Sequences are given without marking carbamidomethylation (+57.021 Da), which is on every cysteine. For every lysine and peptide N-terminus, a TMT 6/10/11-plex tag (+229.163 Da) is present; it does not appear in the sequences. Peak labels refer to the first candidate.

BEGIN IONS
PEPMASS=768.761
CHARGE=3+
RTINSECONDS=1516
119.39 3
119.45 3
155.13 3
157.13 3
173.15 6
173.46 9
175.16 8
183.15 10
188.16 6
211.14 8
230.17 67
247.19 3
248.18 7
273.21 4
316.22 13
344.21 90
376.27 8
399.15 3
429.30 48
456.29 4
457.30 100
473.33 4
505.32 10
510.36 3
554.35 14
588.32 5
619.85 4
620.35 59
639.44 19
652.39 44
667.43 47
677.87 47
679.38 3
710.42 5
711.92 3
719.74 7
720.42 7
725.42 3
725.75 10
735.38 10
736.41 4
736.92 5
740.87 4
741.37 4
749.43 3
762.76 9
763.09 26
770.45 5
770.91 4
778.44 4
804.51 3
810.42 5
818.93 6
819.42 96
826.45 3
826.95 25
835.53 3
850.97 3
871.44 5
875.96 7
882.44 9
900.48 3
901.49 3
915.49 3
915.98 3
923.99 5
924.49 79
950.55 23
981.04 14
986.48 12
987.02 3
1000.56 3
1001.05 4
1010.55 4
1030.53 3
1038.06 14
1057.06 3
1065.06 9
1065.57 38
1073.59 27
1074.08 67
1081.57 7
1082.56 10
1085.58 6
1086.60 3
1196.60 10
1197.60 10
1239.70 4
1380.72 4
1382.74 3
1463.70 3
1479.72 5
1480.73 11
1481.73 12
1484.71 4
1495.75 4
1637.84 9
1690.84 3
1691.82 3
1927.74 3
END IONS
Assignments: 183.15 [internal LP-CO]; 211.14 [internal LP]; 230.17 [tag ion]; 316.22 [a1]; 344.21 [b1]; 399.15 [internal PADD]; 429.30 [a2]; 457.30 [b2]; 505.32 [y2]; 554.35 [b3]; 588.32 [internal DDK]; 620.35 [y6 2+]; 639.44 [a4]; 652.39 [y3]; 667.43 [b4]; 677.87 [y7 2+]; 711.92 [b9 2+]; 735.38 [y8 2+]; 762.76 [p-H2O 3+]; 763.09 [p-NH3 3+]; 810.42 [y10-H2O 2+]; 819.42 [y10 2+]; 826.95 [b11 2+]; 871.44 [internal PADDKD]; 875.96 [y11 2+]; 882.44 [y5]; 900.48 [b12 2+]; 915.49 [y12-H2O 2+]; 915.98 [y12-NH3 2+]; 924.49 [y12 2+]; 950.55 [b7]; 981.04 [y13 2+]; 1065.57 [b8]; 1239.70 [y6]; 1637.84 [y10]
Putative IDs:
  NLPIPADDKDDFKE [very high]
Mods: only the fixed ones
Molecular formula: C95[13C]12H169N20[15N]3O32
Theoretical neutral mass: 2303.2618 Da
Explained intensity: 69%
Backbone bonds with an ion: 10 of 13
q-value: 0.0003
Neutral mass: 2303.261 Da
Residues the ladder does not order: P5-A6, K13-E14

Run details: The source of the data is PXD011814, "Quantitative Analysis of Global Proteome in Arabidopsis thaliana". The sample material stems from Arabidopsis thaliana. Recorded for this sample: material: seedling. The protease used was trypsin. Precursors were fragmented using HCD; instrument: Q Exactive.